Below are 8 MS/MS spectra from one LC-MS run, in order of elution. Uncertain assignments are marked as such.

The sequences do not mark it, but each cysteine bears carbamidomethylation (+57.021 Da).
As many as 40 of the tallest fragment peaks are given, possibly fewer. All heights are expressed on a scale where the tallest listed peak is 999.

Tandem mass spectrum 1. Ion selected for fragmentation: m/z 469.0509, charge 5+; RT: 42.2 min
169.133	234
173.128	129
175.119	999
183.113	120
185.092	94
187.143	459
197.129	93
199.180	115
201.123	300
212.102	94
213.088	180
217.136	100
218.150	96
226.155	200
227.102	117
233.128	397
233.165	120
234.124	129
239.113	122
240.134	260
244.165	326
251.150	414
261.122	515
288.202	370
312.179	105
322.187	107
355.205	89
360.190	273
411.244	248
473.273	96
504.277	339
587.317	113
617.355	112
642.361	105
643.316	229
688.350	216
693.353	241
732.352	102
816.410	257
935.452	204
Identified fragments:
- 175.119: y1 +R
- 312.179: y2 +H
- 411.244: y3 +V
- 688.350: y5 +NY
- 816.410: y6 +Q
- 643.316: y10++
- 226.155: a3
- 360.190: int(VPY)
- 473.273: int(PYVI)
- 587.317: int(PYVIN)
Peptide candidates:
* GVPYVINVTLPDEKQNYVHR	probable

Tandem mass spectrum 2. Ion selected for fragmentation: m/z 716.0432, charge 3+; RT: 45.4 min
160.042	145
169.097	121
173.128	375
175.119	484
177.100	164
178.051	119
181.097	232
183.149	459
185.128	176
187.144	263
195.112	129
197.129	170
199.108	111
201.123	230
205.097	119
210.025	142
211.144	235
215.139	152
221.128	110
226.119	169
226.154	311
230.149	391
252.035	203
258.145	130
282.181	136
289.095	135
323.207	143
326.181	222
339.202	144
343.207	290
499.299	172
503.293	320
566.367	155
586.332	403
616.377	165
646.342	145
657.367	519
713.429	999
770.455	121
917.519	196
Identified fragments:
- 175.119: y1 +R
- 503.293: y5
- 616.377: y6 +L
- 713.429: y7 +P
- 917.519: y9 +GF
- 258.145: int(LSG)
- 282.181: int(PLA)
- 339.202: int(PIQ)
Peptide candidates:
* FKEPTPIQCQGFPLALSGR	probable

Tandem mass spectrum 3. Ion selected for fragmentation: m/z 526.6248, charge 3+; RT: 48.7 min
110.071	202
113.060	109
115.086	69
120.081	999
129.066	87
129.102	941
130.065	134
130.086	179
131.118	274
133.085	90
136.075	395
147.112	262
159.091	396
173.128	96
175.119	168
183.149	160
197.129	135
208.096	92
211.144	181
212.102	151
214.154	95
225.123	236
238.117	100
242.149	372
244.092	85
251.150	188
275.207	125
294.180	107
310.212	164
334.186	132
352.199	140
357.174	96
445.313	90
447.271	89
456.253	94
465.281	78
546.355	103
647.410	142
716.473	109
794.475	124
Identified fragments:
- 147.112: y1 +K
- 275.207: y2 +K
- 445.313: y4 +GI
- 546.355: y5 +T
- 647.410: y6 +T
- 794.475: y7 +F
- 242.149: b2 +IQ
- 129.102: y1-H2O
- 130.086: y1-NH3
- 225.123: b2-NH3
- 465.281: b4-H2O
- 214.154: a2
- 244.092: int(QD)
- 357.174: int(IQD)
- 120.081: imm. F
- 159.091: imm. W
Peptide candidates:
* IQIQDWFTTGIKK	confident

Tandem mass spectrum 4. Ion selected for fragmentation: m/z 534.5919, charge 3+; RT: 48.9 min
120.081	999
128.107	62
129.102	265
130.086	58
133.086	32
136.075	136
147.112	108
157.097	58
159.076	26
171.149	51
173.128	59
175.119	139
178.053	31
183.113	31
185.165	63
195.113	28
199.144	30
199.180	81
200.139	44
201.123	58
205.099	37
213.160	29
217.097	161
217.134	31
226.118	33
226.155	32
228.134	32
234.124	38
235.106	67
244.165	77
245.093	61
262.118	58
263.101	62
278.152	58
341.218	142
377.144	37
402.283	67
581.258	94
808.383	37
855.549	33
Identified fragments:
- 147.112: y1 +K
- 244.165: y2 +P
- 341.218: y3 +P
- 262.118: b2 +FN
- 129.102: y1-H2O
- 130.086: y1-NH3
- 226.155: y2-H2O
- 245.093: b2-NH3
- 234.124: a2
- 195.113: int(PP)
- 205.099: int(FG)
- 235.106: int(DF-CO)
- 263.101: int(DF)
- 120.081: imm. F
Peptide candidates:
* FNFGEEDFKFPPK	probable

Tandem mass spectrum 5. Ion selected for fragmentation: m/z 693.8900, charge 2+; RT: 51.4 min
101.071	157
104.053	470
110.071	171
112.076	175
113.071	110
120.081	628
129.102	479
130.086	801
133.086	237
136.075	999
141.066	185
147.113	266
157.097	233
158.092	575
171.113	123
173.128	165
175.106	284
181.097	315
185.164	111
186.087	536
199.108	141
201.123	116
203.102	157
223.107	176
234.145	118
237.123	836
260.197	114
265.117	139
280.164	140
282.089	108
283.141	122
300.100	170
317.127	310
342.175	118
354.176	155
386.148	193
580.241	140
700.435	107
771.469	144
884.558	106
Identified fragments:
- 147.113: y1 +K
- 260.197: y2 +L
- 700.435: y6
- 771.469: y7 +A
- 884.558: y8 +L
- 186.087: b2 +NA
- 317.127: b3 +M
- 129.102: y1-H2O
- 130.086: y1-NH3
- 300.100: b3-NH3
- 386.148: b4-H2O
- 158.092: a2
- 342.175: int(NNL)
- 104.053: imm. M
Peptide candidates:
* NAMSVLAVNNLLK	confident

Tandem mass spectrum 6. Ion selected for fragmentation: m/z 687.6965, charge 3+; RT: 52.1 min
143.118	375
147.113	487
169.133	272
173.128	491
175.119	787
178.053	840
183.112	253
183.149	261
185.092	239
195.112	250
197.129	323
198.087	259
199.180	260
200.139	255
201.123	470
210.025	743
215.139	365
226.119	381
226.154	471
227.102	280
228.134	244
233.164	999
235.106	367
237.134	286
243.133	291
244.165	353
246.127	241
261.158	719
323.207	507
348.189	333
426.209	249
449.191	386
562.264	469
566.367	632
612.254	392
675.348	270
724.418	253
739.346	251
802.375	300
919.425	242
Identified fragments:
- 147.113: y1 +K
- 348.189: y3 +SN
- 739.346: y6 +LM(+15.99)M
- 261.158: b2 +FL
- 724.418: b6
- 562.264: y5-CH4SO
- 675.348: y6-CH4SO
- 233.164: a2
Peptide candidates:
* FLVHNIKELEVLM(+15.99)MSNK	unlikely
* FLVHNIKELEVLMM(+15.99)SNK	unlikely

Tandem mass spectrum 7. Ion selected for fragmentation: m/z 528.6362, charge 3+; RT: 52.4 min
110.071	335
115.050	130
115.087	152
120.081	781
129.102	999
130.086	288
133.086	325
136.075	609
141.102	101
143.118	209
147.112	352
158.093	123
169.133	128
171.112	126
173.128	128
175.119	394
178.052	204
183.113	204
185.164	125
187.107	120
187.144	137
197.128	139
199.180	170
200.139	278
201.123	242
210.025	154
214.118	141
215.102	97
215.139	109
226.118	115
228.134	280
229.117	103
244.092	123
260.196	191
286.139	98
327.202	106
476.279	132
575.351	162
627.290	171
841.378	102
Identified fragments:
- 175.119: y1 +R
- 476.279: y4 +TLS
- 575.351: y5 +V
- 228.134: b2 +LN
- 327.202: b3 +V
- 158.093: y1-NH3
- 200.139: a2
Peptide candidates:
* LNVVNVPCIVTLSR	probable

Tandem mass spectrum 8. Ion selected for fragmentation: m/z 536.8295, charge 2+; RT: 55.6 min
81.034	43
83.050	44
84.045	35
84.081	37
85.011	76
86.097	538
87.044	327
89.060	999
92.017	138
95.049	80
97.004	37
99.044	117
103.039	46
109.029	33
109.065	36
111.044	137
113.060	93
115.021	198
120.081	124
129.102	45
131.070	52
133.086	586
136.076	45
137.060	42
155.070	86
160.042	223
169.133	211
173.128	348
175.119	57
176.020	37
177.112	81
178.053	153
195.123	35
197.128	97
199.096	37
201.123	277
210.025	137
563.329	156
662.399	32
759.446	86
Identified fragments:
- 175.119: y1 +R
- 563.329: y5
- 662.399: y6 +V
- 759.446: y7 +P
- 201.123: b2 +SL
- 173.128: a2
- 86.097: imm. L/I
- 120.081: imm. F
Peptide candidates:
* SLIPVFALGR	confident

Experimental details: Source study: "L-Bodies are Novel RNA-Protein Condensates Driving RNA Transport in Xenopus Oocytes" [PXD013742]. Origin (species): Xenopus laevis. The study isolates L-bodies, RNA-protein condensates involved in RNA localization in Xenopus oocytes, and characterizes their proteome. Cross-linked stage II oocyte lysate was separated by size-exclusion chromatography, and void-volume fraction pools were immunoprecipitated with antibodies against an hnRNP protein or Staufen, or with control IgG, for LC-MS/MS. The sample: material: oocyte lysate, cross-linked, size-exclusion void-volume fractions; time: stage II oocyte. Peptides were produced with trypsin as the protease. Acquisition instrument: Q Exactive.